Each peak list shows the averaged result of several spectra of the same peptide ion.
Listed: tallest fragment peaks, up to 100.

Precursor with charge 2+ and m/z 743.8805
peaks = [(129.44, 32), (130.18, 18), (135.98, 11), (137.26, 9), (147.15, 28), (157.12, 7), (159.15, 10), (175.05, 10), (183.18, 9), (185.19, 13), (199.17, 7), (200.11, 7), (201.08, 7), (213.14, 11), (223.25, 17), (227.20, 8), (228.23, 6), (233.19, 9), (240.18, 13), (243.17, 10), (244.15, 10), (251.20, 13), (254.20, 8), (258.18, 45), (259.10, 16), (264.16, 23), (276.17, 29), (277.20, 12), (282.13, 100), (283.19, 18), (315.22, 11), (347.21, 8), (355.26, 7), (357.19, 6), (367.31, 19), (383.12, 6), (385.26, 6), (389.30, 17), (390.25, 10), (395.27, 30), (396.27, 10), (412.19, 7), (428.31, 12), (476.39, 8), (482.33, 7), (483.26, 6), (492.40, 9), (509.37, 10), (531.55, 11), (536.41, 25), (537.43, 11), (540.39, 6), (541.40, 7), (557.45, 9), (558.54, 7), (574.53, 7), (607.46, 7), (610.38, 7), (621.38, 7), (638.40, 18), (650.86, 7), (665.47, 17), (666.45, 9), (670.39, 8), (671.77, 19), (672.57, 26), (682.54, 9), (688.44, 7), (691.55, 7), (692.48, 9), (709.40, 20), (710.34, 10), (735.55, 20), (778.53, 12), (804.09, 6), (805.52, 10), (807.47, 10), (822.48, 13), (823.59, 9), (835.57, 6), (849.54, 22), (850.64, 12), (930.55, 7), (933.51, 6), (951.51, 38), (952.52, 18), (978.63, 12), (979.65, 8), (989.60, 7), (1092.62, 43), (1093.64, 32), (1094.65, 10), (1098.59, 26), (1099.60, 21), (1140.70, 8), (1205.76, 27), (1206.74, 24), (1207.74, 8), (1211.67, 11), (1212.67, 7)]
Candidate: SGHLNEALEFIEK
Reliability: 0.99
Close rivals: n/a
Modified residues: none
Theoretical neutral mass: 1485.7464 Da
Cleavages seen: 10 of 12
Stretches of unproven order: S1-H3
Identified fragments: y1 +K 147.15, y2 +E 276.17, y3 +I 389.30, y4 +F 536.41, y5 +E 665.47, y6 +L 778.53, y7 +A 849.54, y8 +E 978.63, y9 +N 1092.62, y10 +L 1205.76, b3 +SGH 282.13, b4 +L 395.27, b5 +N 509.37, b6 +E 638.40, b7 +A 709.40, b7 2+ 355.26, b8 +L 822.48, b9 +E 951.51, b10 +F 1098.59, b11 +I 1211.67, y1-NH3 130.18, y2-H2O 258.18, b3-H2O 264.16, b6-NH3 621.38, b8-NH3 805.52, b9-H2O 933.51, a3 254.20, a4 367.31, a6 610.38, b4 isotope 396.27, y4 isotope 537.43, y5 isotope 666.45, b7 isotope 710.34, y7 isotope 850.64, b9 isotope 952.52, y8 isotope 979.65, y9 isotope 1093.64, b10 isotope 1099.60, y10 isotope 1206.74, b11 isotope 1212.67

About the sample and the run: organism=Zea mays. Fragmented by HCD. Fragment tolerance: 0.5 m/z.